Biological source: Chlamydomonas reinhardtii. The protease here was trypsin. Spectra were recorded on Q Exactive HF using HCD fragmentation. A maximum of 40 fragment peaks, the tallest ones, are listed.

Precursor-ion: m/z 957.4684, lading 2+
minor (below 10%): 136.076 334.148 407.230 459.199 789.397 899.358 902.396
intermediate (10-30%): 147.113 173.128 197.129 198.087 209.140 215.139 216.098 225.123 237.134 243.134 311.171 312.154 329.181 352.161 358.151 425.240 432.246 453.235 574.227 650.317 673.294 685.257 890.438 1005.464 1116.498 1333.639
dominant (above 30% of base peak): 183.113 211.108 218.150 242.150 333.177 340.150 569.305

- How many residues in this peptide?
  17 amino acid residues.

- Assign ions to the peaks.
  136.076 = Imm-Y; 147.113 = y(1); 183.113 = a(2); 198.087 = int. QS-H2O; 209.140 = int. HV-CO; 211.108 = b(2); 215.139 = int. EL-CO; 216.098 = int. QS; 218.150 = y(2); 225.123 = int. EL-H2O; 237.134 = int. HV; 242.150 = int. LQ; 243.134 = int. EL; 311.171 = int. LQS-H2O; 312.154 = a(3); 329.181 = int. LQS; 333.177 = y(3); 340.150 = b(3); 352.161 = int. HVD; 358.151 = int. GYH; 425.240 = a(4); 432.246 = y(4); 453.235 = b(4); 459.199 = int. TGYH; 569.305 = y(5); 650.317 = b(6)-H2O; 789.397 = y(7); 890.438 = y(8); 1005.464 = y(9); 1116.498 = y(10)-NH3; 1333.639 = y(12)

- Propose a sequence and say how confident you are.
  (pyro)-QVELQSLQDTGYHVDAK
Confidence in the match: 99%
Also possible: none found

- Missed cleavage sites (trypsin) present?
  No.

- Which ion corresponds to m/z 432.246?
  Peak m/z 432.246 -> y(4): the last 4 residues (VDAK), charge 1+.

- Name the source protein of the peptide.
  Fungal lipase-type domain-containing protein (CHLRE_09g390615v5, A0A2K3DE56), residues 117 to 133.

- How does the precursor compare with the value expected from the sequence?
  Computed m/z 957.4656, giving +2.9 ppm error.